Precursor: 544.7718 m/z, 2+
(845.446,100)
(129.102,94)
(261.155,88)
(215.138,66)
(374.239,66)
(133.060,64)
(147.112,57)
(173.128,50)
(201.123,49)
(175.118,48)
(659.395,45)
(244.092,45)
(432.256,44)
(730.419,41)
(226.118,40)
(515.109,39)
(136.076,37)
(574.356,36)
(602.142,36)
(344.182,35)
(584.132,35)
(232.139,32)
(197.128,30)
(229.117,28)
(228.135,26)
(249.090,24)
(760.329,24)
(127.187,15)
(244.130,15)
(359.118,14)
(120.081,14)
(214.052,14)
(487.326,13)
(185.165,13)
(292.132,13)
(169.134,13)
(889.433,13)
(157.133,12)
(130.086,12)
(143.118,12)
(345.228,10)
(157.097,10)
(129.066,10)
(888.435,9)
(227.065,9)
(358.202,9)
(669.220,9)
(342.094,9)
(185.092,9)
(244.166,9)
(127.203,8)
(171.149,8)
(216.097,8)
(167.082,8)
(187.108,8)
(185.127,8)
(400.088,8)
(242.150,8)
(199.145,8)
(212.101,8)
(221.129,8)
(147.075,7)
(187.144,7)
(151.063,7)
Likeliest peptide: DQDANLSIGR (high)
Matched intensity: 22%
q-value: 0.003
Protein match: Eukaryotic translation initiation factor 4E (eif4e, A0A2B4S6J0)
Protein positions: 177-186
Organism: Stylophora pistillata
Peptide ends: one end was not made by the enzyme
Residues the ladder does not order: D1-Q2, A4-L6
Fragment matches:
845.446 → y8
175.118 → y1
244.092 → b2
432.256 → y4
730.419 → y7
232.139 → y2
359.118 → b3
345.228 → y3
227.065 → b2-NH3
342.094 → b3-NH3
216.097 → a2

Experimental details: Enzyme used for proteolysis: trypsin. The technique used to fragment the peptides was HCD.